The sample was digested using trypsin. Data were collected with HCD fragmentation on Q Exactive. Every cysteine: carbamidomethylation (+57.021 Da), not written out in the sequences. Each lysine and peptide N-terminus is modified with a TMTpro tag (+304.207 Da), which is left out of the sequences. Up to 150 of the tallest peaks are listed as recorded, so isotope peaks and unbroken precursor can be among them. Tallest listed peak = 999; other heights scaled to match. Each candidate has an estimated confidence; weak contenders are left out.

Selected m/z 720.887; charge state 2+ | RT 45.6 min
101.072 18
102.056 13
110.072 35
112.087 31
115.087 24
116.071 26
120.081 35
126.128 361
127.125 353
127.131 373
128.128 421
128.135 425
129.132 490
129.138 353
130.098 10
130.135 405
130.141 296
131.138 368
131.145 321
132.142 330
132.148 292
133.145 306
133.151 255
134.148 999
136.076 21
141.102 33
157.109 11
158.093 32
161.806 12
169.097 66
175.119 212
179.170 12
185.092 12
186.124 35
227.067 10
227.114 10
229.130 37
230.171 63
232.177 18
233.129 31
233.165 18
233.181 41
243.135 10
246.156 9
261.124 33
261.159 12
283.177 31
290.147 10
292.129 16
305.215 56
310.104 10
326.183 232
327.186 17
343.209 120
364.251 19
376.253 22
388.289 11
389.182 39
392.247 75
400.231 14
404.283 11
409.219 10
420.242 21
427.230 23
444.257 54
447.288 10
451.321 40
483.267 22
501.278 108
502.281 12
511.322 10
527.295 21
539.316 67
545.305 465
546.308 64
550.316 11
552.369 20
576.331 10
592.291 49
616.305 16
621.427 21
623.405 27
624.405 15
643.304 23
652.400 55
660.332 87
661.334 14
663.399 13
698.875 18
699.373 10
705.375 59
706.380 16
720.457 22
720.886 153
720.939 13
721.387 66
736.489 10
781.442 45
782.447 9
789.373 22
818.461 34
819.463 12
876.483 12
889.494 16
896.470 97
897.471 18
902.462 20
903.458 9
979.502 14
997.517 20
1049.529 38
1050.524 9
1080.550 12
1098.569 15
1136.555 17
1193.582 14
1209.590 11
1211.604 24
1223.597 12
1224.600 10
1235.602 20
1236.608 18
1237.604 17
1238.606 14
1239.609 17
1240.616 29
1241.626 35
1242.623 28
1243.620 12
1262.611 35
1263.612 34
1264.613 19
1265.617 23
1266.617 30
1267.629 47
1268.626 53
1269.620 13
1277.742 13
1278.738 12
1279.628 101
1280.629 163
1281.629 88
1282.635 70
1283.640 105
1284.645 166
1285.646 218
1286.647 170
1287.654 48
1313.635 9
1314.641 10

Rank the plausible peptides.
SFLEDTTPAR (prob. 0.99)

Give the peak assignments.
102.06: immonium E
112.09: immonium R-NH3
120.08: immonium F
126.13: reporter
127.13: reporter
127.13: reporter
128.13: reporter
128.14: reporter
129.13: reporter
129.14: reporter
130.14: reporter
130.14: reporter
131.14: reporter
131.15: reporter
132.14: reporter
132.15: reporter
133.15: reporter
133.15: reporter
134.15: reporter
141.10: internal PA-CO
157.11: y1-H2O
158.09: y1-NH3
169.10: internal PA
175.12: y1
229.13: y2-NH3
233.17: internal FL-CO
243.14: internal LE
246.16: y2
261.16: internal FL
305.22: intact tag
326.18: y3-NH3
327.19: y3-NH3+i
343.21: y3
364.25: a1
392.25: b1
427.23: y4-NH3
444.26: y4
511.32: a2
527.30: y5-H2O
539.32: b2
545.31: y5
546.31: y5+i
643.30: y6-NH3
652.40: b3
660.33: y6
661.33: y6+i
720.89: precursor^2
721.39: precursor^2+i
781.44: b4
782.45: b4+i
789.37: y7
896.47: b5
897.47: b5+i
902.46: y8
903.46: y8+i
979.50: b6-H2O
997.52: b6
1049.53: y9
1050.52: y9+i
1080.55: b7-H2O
1098.57: b7
Likely co-fragmented peptide: DGDLIATK (2+), giving y1 451.32, y2 552.37, b3 592.29, y3 623.41, b4 705.38, y4 736.49, b5 818.46, b6 889.49